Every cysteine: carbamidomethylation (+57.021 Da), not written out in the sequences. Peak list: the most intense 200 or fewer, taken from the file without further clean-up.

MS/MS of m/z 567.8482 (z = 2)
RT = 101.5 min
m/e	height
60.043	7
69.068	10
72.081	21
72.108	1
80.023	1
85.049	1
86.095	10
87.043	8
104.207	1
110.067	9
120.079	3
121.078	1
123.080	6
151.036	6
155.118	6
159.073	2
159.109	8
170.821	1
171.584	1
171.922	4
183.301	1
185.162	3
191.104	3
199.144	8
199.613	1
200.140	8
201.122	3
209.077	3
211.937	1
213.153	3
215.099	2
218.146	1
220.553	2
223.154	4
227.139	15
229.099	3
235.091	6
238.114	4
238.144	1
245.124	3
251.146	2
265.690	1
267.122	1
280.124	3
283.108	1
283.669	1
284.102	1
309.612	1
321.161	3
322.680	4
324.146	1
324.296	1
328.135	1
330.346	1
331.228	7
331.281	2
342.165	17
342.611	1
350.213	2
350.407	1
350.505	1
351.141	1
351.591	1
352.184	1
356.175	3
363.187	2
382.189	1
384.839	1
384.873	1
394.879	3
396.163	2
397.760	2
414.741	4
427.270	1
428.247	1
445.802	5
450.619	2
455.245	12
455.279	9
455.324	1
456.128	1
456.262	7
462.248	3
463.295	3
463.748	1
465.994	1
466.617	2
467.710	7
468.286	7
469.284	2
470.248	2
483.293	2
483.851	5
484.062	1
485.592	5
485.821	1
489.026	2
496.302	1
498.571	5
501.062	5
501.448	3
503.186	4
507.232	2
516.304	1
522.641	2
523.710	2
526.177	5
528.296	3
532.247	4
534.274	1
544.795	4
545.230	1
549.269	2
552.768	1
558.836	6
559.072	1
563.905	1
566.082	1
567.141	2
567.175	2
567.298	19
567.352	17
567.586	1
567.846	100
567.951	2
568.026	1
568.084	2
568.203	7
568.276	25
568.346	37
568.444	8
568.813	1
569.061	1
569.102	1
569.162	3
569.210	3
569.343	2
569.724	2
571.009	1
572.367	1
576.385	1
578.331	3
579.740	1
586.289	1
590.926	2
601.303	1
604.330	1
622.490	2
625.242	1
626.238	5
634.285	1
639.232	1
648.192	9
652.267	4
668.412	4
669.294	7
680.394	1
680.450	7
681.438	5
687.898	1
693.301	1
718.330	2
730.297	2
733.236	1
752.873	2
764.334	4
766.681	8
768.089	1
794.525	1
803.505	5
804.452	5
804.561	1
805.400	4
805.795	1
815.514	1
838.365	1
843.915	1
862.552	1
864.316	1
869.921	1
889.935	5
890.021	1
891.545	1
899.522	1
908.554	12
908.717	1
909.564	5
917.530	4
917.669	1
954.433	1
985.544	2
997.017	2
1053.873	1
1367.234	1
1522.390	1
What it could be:
* [Formyl]-VVDLIVHIAK: fair
Fragment matches: 72.08 (immonium V), 86.10 (immonium L/I), 110.07 (immonium H), 199.14 (a2), 201.12 (y2-NH3), 218.15 (y2), 227.14 (b2), 324.15 (b3-H2O), 331.23 (y3), 342.17 (b3), 350.21 (IVH internal), 455.25 (b4), 463.30 (LIVH internal), 468.29 (y4), 558.84 (p-H2O^2), 567.85 (p^2), 680.45 (y6), 804.45 (b7), 899.52 (b8-H2O), 908.55 (y8), 909.56 (y8 isotope), 917.53 (b8)

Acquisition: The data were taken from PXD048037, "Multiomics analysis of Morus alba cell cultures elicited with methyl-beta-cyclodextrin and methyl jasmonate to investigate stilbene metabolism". The sample comes from Morus alba. Sample conditions: material: suspension culture cells; extract: total protein, phenol extraction, tryptic digest. Digestion enzyme: trypsin. The mass spectrometer used was 6550 iFunnel Q-TOF LC/MS, with CID as the fragmentation method.